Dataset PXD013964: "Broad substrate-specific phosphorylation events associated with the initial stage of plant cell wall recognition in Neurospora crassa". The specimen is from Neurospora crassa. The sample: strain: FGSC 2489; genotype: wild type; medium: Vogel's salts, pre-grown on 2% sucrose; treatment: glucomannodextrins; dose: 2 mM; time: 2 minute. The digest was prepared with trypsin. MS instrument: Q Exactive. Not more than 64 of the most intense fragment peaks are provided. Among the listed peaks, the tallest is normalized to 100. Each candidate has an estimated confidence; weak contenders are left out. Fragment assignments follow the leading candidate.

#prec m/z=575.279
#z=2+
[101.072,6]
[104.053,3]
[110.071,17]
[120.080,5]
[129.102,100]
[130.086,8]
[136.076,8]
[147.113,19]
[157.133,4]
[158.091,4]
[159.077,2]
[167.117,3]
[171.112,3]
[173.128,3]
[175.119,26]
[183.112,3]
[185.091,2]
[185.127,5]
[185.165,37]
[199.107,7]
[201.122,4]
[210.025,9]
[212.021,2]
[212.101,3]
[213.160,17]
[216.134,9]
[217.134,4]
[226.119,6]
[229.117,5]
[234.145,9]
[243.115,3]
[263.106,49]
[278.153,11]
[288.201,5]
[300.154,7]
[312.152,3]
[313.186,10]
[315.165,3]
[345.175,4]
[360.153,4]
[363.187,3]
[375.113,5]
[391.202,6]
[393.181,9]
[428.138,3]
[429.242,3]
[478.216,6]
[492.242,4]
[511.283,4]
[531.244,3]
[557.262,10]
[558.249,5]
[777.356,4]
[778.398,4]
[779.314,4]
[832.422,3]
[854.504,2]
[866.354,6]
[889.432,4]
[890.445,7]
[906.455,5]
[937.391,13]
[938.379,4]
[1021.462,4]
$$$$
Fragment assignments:
147.113 y1
278.153 y2
393.181 y3
492.242 y4
779.314 y7
866.354 y8
937.391 y9
213.160 b2
129.102 y1-H2O
130.086 y1-NH3
185.165 a2
375.113 internal-SGDD
104.053 imm M
Top candidate: VLASGDDVDMK
Reliability: 99%
Mods: none; Calculated monoisotopic mass: 1148.5383 Da; Share of listed intensity explained: 43%; Protein's organism: Neurospora crassa; Order not fixed by the main ion series: V1-L2, G5-D7